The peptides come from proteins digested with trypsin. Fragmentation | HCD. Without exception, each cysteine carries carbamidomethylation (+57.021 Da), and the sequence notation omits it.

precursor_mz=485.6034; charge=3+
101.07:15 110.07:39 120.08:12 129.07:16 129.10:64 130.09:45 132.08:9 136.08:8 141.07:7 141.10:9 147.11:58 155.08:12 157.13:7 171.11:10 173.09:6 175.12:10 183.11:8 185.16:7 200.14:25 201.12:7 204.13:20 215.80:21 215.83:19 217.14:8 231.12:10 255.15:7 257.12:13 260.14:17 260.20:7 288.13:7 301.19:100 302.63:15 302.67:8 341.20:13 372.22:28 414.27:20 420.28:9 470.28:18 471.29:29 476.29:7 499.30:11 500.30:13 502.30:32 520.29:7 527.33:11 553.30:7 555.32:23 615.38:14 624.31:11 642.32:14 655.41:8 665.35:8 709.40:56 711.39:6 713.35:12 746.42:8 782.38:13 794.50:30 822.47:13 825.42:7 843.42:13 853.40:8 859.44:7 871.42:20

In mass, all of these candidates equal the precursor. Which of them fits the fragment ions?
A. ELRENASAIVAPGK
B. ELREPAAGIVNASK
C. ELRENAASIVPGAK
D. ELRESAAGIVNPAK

A, which is ELRENASAIVAPGK. Matched fragment ions of the b and y series: 9 for A, 1 for B, 6 for C and 1 for D.

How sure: very strong, 99%
Fragment assignments:
129.10,y1-H2O
130.09,y1-NH3
147.11,y1
204.13,y2
301.19,y3
372.22,y4
471.29,y5
624.31,b5-H2O
642.32,b5
655.41,y7
713.35,b6
782.38,b7-H2O
871.42,b8